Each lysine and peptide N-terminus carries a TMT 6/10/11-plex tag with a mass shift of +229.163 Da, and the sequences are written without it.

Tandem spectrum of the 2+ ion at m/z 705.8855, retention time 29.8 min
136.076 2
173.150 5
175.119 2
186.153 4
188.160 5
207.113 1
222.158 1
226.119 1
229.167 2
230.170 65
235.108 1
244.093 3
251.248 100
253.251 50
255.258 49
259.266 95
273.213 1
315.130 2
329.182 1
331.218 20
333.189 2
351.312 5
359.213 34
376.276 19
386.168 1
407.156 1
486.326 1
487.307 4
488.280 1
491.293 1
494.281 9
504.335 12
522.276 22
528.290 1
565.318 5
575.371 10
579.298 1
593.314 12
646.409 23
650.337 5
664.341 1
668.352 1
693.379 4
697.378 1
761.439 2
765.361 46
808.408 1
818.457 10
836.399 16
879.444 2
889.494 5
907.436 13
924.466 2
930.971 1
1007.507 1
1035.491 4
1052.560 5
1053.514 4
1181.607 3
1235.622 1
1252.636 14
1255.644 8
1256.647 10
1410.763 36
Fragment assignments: immonium Y 136.076, intact tag 230.170, internal AGD 244.093, internal AGDA 315.130, a1 331.218, b1 359.213, y1 376.276, internal DAAQ 386.168, internal YAGD 407.156, y2-H2O 486.326, y2-NH3 487.307, a2 494.281, y2 504.335, b2 522.276, a3 565.318, y3 575.371, b3 593.314, y4 646.409, b4 650.337, prec-NH3++ 697.378, y5 761.439, b5 765.361, a6 808.408, y6 818.457, b6 836.399, a7 879.444, y7 889.494, b7 907.436, b8 1035.491, y8 1052.560, prec 1410.763
Peptide: EYAGDAAQK
Certainty: 99%
Calculated monoisotopic mass: 1409.7556 Da | Precursor error: +0.6 ppm | Share of listed intensity explained: 51% | Backbone bonds with an ion: 8 of 8 | From protein: Uncharacterized protein (KIW84_040763, A0A9D5AKI1) | Residues: 332-340 | Observed mass: 1409.756 Da | Stretches of unproven order: none

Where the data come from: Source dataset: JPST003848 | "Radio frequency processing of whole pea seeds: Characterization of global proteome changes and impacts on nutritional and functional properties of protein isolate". The specimen is from Lathyrus oleraceus subsp. oleraceus. Experimental condition: material: seed protein isolate. The proteins had been digested by trypsin. Spectra from Q Exactive.